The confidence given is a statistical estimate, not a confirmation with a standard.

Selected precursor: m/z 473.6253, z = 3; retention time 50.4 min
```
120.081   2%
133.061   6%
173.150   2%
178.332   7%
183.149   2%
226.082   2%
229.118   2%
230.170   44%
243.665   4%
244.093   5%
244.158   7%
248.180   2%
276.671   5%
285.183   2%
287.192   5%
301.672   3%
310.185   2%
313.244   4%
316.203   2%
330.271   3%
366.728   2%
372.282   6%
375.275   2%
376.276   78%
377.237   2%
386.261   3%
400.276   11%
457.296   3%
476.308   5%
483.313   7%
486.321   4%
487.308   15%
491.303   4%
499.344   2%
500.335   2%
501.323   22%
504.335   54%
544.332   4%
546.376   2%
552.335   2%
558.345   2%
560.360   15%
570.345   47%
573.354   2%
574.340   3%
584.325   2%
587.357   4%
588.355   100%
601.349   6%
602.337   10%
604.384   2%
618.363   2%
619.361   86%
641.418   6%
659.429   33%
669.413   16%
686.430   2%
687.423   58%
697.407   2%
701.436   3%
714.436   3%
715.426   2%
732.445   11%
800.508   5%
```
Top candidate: [+229.1629]-GLTSVIN[+0.9840]QK[+229.1629]
ID confidence: 99%
Molecular formula: C57[13C]8H113N13[15N]2O19
Theoretical neutral mass: 1417.8546 Da
Precursor error: -0.4 ppm
Explained intensity: 86%
Backbone bonds with an ion: 8 of 8
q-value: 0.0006
Taxon: Homo sapiens
Precursor neutral mass: 1417.854 Da
Matched peaks:
```
120.081   2% ?
133.061   6% ?
173.150   2% ?
178.332   7% ?
183.149   2% ?
226.082   2% ?
229.118   2% internal IN[+0.9840]
230.170   44% intact tag
243.665   4% ?
244.093   5% internal N[+0.9840]Q
244.158   7% y2-NH3++
248.180   2% ?
276.671   5% ?
285.183   2% ?
287.192   5% b1+
301.672   3% y3-NH3++
310.185   2% y3++
313.244   4% ?
316.203   2% ?
330.271   3% ?
366.728   2% y4++
372.282   6% a2+
375.275   2% ?
376.276   78% y1+
377.237   2% ?
386.261   3% ?
400.276   11% b2+
457.296   3% ?
476.308   5% ?
483.313   7% b3-H2O+
486.321   4% y2-H2O+
487.308   15% y2-NH3+
491.303   4% ?
499.344   2% ?
500.335   2% ?
501.323   22% b3+
504.335   54% y2+
544.332   4% ?
546.376   2% ?
552.335   2% ?
558.345   2% ?
560.360   15% a4+
570.345   47% b4-H2O+
573.354   2% ?
574.340   3% ?
584.325   2% ?
587.357   4% ?
588.355   100% b4+
601.349   6% y3-H2O+
602.337   10% y3-NH3+
604.384   2% ?
618.363   2% ?
619.361   86% y3+
641.418   6% ?
659.429   33% a5+
669.413   16% b5-H2O+
686.430   2% ?
687.423   58% b5+
697.407   2% ?
701.436   3% ?
714.436   3% y4-H2O+
715.426   2% y4-NH3+
732.445   11% y4+
800.508   5% b6+
```

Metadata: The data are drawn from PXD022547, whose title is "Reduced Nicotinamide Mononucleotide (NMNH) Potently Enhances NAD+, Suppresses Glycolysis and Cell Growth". The analysed material came from Homo sapiens. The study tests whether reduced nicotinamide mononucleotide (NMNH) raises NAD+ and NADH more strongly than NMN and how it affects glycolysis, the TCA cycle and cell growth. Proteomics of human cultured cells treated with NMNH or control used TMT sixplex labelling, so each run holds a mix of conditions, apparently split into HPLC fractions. Sample conditions: material: cultured cells. The sample was digested using trypsin. Acquired on Orbitrap Fusion Lumos with HCD.